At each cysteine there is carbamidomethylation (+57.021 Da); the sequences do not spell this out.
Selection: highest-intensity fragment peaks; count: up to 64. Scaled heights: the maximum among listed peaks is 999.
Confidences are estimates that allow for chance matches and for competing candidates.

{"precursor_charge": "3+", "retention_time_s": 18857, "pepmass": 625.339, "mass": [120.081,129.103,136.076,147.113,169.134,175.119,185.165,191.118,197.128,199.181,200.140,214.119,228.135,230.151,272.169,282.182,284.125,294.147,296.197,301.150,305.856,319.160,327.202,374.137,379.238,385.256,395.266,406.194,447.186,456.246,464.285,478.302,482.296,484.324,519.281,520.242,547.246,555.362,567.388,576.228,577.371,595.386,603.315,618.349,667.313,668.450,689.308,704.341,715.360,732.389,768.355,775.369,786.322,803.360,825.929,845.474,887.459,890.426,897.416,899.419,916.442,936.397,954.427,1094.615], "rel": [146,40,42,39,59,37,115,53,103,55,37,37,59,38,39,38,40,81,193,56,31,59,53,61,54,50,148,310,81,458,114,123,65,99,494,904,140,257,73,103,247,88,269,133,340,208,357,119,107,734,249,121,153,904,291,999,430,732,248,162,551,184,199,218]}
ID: IPDAYENLLLNVLSGDK (0.99)
PTMs: none
Intensity explained: 48%
Organism: Toxoplasma gondii
Neutral mass: 1872.995 Da
Order taken from the database: I1-E6, G15-D16
Ions assigned: 147.113 (y1 +K) | 319.160 (y3 +GD) | 406.194 (y4 +S) | 519.281 (y5 +L) | 618.349 (y6 +V) | 732.389 (y7 +N) | 845.474 (y8 +L) | 689.308 (b6) | 803.360 (b7 +N) | 916.442 (b8 +L) | 129.103 (y1-H2O) | 301.150 (y3-H2O) | 715.360 (y7-NH3) | 899.419 (b8-NH3) | 775.369 (a7) | 284.125 (internal PDA) | 327.202 (internal LNV) | 447.186 (internal PDAY) | 520.242 (internal YENL) | 576.228 (internal PDAYE) | 136.076 (imm. Y)

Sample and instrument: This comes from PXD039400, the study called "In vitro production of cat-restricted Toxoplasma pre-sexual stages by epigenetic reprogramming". Species in the dataset: Homo sapiens and Toxoplasma gondii RH. Sample conditions: strain: RH AP2XII-1 mAID / AP2XI-2 mAID; material: infected human foreskin fibroblast cells; genotype: AP2XII-1 and AP2XI-2 conditional double knockdown (auxin-inducible degron); treatment: indole-3-acetic acid (AP2 depletion); time: 48 h; medium: DMEM with 10% fetal bovine serum. Proteins were digested with trypsin. Measurements were performed with Q Exactive HF as the instrument.